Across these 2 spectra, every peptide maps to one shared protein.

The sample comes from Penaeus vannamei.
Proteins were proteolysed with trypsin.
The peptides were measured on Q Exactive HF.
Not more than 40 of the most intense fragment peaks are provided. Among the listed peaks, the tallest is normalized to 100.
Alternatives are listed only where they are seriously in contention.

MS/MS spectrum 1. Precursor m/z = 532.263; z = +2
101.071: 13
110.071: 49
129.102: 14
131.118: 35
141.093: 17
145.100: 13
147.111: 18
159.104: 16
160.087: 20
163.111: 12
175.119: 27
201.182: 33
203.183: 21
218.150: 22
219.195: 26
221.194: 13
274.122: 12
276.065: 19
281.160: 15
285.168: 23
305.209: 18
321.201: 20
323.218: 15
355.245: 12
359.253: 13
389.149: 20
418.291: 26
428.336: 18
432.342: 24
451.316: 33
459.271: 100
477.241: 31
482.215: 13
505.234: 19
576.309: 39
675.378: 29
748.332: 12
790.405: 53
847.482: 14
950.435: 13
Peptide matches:
#1 LC[Carbamidomethyl]DVVTSNR	0.99
What each peak is:
101.071: 13 (unassigned)
110.071: 49 (unassigned)
129.102: 14 (unassigned)
131.118: 35 (unassigned)
141.093: 17 (unassigned)
145.100: 13 (unassigned)
147.111: 18 (unassigned)
159.104: 16 (unassigned)
160.087: 20 (unassigned)
163.111: 12 (unassigned)
175.119: 27 (y1)
201.182: 33 (unassigned)
203.183: 21 (unassigned)
218.150: 22 (unassigned)
219.195: 26 (unassigned)
221.194: 13 (unassigned)
274.122: 12 (b2)
276.065: 19 (unassigned)
281.160: 15 (unassigned)
285.168: 23 (unassigned)
305.209: 18 (unassigned)
321.201: 20 (unassigned)
323.218: 15 (unassigned)
355.245: 12 (unassigned)
359.253: 13 (unassigned)
389.149: 20 (b3)
418.291: 26 (unassigned)
428.336: 18 (unassigned)
432.342: 24 (unassigned)
451.316: 33 (unassigned)
459.271: 100 (unassigned)
477.241: 31 (y4)
482.215: 13 (unassigned)
505.234: 19 (unassigned)
576.309: 39 (y5)
675.378: 29 (y6)
748.332: 12 (unassigned)
790.405: 53 (y7)
847.482: 14 (unassigned)
950.435: 13 (y8)

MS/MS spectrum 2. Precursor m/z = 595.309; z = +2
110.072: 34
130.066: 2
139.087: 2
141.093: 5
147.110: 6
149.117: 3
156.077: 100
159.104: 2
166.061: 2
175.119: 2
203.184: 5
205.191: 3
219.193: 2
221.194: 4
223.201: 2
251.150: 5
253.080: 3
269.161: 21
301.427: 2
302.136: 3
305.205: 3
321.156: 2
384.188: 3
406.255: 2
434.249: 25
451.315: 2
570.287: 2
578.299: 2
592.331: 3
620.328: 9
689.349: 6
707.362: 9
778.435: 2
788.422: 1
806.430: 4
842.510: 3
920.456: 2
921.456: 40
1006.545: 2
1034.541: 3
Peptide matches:
#1 [iTRAQ8plex]-EWSVDIH	0.99
What each peak is:
110.072: 34 (H immonium)
130.066: 2 (unassigned)
139.087: 2 (unassigned)
141.093: 5 (unassigned)
147.110: 6 (unassigned)
149.117: 3 (unassigned)
156.077: 100 (y1)
159.104: 2 (unassigned)
166.061: 2 (unassigned)
175.119: 2 (unassigned)
203.184: 5 (unassigned)
205.191: 3 (unassigned)
219.193: 2 (unassigned)
221.194: 4 (unassigned)
223.201: 2 (unassigned)
251.150: 5 (y2-H2O)
253.080: 3 (unassigned)
269.161: 21 (y2)
301.427: 2 (unassigned)
302.136: 3 (internal-SVD)
305.205: 3 (unassigned)
321.156: 2 (unassigned)
384.188: 3 (y3)
406.255: 2 (a1)
434.249: 25 (b1)
451.315: 2 (unassigned)
570.287: 2 (y5)
578.299: 2 (unassigned)
592.331: 3 (a2)
620.328: 9 (b2)
689.349: 6 (b3-H2O)
707.362: 9 (b3)
778.435: 2 (a4)
788.422: 1 (b4-H2O)
806.430: 4 (b4)
842.510: 3 (unassigned)
920.456: 2 (unassigned)
921.456: 40 (b5)
1006.545: 2 (a6)
1034.541: 3 (b6)

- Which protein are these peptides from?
  Sphingomyelin phosphodiesterase (C7M84_010763, A0A423T323).

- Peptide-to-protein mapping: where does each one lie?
  EWSVDIH (168-174), LCDVVTSNR (589-597).

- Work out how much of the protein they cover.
  16 of 618 residues (3%).